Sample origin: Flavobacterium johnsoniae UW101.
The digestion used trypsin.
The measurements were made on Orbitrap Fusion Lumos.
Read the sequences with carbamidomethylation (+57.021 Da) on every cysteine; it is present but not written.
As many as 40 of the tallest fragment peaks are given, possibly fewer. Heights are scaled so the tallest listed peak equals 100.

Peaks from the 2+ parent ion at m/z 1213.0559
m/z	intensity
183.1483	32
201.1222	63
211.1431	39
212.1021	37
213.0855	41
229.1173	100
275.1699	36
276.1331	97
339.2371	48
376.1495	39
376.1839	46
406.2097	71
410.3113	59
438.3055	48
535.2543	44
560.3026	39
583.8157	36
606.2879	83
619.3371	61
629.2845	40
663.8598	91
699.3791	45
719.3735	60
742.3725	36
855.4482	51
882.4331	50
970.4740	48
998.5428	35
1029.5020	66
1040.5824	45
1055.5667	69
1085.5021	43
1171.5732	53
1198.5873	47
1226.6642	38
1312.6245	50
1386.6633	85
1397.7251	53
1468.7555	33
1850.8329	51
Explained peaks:
  629.28 y5
  742.37 y6 +L
  855.45 y7 +L
  970.47 y8 +D
  1085.50 y9 +D
  1198.59 y10 +L
  1312.62 y11 +N
  1850.83 y15
  229.12 b2 +DL
  376.18 b3 +F
  201.12 a2
  376.15 PDY internal
Top candidate: DLFQAPDYYNLDDLLTDEHK - near certain, 99%
Formula: C109H157N25O38; Theoretical neutral mass: 2424.1121 Da; Bond coverage: 10 of 19; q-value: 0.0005; From protein: glutaryl-CoA dehydrogenase (ETF) (Fjoh_1290, A5FKE5); Location: 4-23; Organism: Flavobacterium johnsoniae